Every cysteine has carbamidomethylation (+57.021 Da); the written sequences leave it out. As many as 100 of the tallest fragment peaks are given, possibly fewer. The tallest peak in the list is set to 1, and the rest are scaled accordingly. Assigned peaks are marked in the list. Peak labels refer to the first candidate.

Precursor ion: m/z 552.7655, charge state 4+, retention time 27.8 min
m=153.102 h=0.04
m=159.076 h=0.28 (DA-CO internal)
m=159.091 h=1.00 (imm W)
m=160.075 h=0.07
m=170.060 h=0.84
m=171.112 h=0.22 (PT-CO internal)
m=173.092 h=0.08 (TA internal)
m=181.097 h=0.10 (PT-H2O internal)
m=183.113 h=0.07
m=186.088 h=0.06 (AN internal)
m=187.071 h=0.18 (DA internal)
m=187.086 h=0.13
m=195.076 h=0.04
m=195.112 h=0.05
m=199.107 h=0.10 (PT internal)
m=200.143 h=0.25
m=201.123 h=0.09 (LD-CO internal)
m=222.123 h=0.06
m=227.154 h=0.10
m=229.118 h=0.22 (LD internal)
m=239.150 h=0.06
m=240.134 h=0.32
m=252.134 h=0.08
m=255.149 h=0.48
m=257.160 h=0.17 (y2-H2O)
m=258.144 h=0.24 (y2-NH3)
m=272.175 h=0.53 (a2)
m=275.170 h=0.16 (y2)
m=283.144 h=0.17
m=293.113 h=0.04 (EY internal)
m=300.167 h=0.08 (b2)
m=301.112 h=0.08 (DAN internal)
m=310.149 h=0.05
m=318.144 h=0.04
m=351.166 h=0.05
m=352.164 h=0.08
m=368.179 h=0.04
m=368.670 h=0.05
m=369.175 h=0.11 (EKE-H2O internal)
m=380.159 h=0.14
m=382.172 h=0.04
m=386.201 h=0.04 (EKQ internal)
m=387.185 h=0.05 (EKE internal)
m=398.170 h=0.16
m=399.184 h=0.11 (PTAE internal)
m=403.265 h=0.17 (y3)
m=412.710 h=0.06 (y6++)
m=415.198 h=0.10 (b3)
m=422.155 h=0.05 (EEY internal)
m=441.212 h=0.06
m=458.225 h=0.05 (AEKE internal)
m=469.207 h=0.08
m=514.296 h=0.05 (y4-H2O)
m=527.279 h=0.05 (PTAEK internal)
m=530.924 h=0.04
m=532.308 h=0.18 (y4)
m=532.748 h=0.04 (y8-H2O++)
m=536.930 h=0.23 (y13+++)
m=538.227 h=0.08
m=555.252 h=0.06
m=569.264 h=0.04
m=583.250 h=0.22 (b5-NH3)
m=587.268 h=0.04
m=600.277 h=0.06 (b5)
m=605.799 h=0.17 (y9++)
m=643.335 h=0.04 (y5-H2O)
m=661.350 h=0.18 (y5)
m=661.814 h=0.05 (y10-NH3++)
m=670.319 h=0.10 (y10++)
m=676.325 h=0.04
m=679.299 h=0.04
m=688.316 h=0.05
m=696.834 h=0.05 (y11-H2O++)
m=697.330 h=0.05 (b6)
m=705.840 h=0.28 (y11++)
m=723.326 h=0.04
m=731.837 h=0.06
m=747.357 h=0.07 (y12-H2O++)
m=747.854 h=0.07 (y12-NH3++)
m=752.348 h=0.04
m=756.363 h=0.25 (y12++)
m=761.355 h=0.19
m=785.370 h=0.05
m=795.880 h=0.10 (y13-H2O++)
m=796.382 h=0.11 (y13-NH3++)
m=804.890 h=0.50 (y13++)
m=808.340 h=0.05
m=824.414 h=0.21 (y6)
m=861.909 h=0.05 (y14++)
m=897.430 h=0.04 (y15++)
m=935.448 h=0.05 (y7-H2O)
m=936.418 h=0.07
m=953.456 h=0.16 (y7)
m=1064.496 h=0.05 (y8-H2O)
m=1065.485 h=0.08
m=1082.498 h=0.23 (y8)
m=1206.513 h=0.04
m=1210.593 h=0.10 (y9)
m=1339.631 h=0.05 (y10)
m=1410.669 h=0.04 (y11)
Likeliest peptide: WLDANPTAEKEEYEEKQK
ID confidence: confident, 99%
Chemical formula: C97H146N24O35
Share of listed intensity explained: 64%
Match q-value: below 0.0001
Source protein: Protein heat shock protein Hsp70 (HSP70A, B7FQ84)
Residues: 582-599
Protein's organism: Phaeodactylum tricornutum
Observed mass: 2207.033 Da
Order not fixed by the main ion series: W1-L2, Q17-K18

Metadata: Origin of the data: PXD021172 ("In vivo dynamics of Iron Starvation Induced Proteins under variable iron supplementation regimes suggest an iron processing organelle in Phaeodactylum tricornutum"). The analysed material came from Phaeodactylum tricornutum. Recorded for this sample: material: cells. The digest was prepared with trypsin. Data were collected on Q Exactive Plus.